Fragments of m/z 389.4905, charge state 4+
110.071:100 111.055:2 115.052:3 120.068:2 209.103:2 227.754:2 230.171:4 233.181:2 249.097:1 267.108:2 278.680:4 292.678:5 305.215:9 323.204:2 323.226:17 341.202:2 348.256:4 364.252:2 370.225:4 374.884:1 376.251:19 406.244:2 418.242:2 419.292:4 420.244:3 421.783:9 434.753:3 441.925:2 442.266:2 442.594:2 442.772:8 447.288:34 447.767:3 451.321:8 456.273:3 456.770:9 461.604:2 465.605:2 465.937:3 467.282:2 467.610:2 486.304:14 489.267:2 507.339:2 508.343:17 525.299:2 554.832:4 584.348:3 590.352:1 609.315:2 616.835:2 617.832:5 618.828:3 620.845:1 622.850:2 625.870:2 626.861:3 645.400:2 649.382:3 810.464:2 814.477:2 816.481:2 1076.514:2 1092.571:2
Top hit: [+304.2071]-AAHNIHK[+304.2071]R
Assignment confidence: 0.70
Also possible: none
Precursor neutral mass: 1553.933 Da
Peak assignments:
110.071: immonium H
209.103: int(AH)
292.678: b3²⁺
305.215: tag ion
348.256: a1
370.225: y6³⁺
376.251: b1
406.244: b5²⁺
419.292: a2
447.288: b2
486.304: y5²⁺
554.832: y6²⁺
584.348: b3
590.352: y7²⁺

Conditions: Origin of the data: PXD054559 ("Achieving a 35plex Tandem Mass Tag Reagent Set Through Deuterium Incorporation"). The specimen is from Homo sapiens. For digestion, trypsin was used. Ions fragmented via HCD.